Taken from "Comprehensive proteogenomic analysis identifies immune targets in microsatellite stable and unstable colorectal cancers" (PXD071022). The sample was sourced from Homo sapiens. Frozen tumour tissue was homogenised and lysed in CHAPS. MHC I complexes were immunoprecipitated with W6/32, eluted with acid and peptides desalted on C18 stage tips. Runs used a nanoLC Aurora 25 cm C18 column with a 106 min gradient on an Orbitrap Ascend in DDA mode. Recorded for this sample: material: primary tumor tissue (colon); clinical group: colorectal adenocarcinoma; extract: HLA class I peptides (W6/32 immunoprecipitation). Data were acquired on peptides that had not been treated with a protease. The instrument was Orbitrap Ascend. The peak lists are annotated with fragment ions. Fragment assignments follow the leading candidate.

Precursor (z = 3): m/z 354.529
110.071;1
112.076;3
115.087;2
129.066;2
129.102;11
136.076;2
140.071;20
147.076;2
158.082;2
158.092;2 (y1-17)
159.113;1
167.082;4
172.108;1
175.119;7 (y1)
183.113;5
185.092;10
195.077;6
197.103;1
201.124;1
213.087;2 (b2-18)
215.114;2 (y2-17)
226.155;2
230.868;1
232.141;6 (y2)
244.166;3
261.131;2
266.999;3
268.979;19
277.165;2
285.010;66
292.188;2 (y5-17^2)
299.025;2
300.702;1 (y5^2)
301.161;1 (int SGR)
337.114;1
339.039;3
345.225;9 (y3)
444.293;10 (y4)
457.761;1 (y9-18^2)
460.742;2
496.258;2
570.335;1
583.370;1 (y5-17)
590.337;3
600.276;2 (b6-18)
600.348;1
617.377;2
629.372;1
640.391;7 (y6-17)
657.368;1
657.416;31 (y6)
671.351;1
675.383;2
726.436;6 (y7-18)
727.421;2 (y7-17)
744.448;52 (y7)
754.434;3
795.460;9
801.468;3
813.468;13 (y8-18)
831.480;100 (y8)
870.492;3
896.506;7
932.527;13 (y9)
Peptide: ETSSGRVLGR 0.99
Formula: C42H76N16O16
Monoisotopic mass: 1060.5625 Da
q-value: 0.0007
Source protein: Peptidyl-glycine alpha-amidating monooxygenase (PAM, P19021)
Protein's organism: Homo sapiens
Neutral mass: 1060.565 Da